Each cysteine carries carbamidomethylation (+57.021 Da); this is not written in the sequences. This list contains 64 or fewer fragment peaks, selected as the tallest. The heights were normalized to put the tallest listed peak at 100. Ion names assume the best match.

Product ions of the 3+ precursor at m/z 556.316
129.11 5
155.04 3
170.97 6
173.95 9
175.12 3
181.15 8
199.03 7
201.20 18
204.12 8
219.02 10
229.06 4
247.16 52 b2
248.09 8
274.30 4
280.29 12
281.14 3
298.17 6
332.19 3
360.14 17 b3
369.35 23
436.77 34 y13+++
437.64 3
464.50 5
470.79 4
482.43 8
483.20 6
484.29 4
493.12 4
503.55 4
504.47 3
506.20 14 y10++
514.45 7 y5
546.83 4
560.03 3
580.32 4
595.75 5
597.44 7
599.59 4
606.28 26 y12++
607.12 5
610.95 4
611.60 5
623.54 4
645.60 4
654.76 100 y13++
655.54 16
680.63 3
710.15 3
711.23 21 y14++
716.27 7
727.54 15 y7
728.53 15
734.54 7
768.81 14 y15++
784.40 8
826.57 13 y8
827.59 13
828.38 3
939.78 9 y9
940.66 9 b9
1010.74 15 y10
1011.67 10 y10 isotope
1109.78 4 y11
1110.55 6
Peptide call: MDLPTVAIVGRPNVGK
Match probability: 99%
Mods: none; Theoretical neutral mass: 1665.9236 Da; Explained intensity: 54%; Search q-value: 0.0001; From protein: GTPase Der (engA, A0A1S1P018); Observed mass: 1665.926 Da; Residues the ladder does not order: G10-R11, P12-K16

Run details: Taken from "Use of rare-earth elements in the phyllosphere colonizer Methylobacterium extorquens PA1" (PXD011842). This sample is of Methylorubrum extorquens PA1 origin. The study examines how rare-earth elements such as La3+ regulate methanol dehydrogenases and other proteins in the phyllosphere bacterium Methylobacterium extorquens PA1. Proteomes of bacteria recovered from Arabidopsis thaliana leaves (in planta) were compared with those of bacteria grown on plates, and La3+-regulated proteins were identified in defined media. Sample details: strain: PA1; material: bacterial cells. The digest was prepared with trypsin. Tandem mass spectra were obtained on Orbitrap Fusion by means of HCD fragmentation. Fragment m/z values are accurate only to about 0.5.